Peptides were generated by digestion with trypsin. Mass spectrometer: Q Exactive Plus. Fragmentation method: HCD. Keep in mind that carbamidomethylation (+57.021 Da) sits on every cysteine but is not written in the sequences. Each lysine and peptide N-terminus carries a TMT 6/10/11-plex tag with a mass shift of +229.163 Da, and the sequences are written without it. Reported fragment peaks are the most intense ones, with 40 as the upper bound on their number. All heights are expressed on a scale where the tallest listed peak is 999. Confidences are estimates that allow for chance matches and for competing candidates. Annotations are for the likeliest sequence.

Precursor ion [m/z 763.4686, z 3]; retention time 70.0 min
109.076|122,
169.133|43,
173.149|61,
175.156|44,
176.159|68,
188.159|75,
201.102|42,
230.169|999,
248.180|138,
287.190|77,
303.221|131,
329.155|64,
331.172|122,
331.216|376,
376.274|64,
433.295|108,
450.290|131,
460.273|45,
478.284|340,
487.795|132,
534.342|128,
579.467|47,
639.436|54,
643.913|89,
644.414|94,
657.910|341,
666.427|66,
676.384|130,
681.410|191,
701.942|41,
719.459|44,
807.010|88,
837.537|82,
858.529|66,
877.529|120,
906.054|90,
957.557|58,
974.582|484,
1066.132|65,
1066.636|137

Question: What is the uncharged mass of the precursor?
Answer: From (m/z − 1.00728) × 3 we get 2287.384 Da.

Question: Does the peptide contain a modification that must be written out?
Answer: Negative.

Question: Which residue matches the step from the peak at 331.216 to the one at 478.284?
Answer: The observed gap, 147.068, agrees with the residue mass of phenylalanine (F), 147.068.

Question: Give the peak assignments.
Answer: 376.27 -> y1 +K | 433.30 -> y2 +G | 534.34 -> y3 +T | 681.41 -> y4 +F | 877.53 -> y6 +PV | 974.58 -> y7 +P | 487.80 -> y7++ | 666.43 -> y8++ +K | 701.94 -> y9++ +A | 807.01 -> y11++ +PI | 906.05 -> y13++ +PT | 331.22 -> b1 +T | 478.28 -> b2 +F | 676.38 -> b4 +PT | 957.56 -> b7 +PIA | 657.91 -> b8++ +K | 460.27 -> b2-H2O | 303.22 -> a1 | 450.29 -> a2 | 639.44 -> internal PIAK | 837.54 -> internal PTPIAK | 230.17 -> tag ion

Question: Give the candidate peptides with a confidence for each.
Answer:
1. TFPTPIAKPPVFTGK 0.99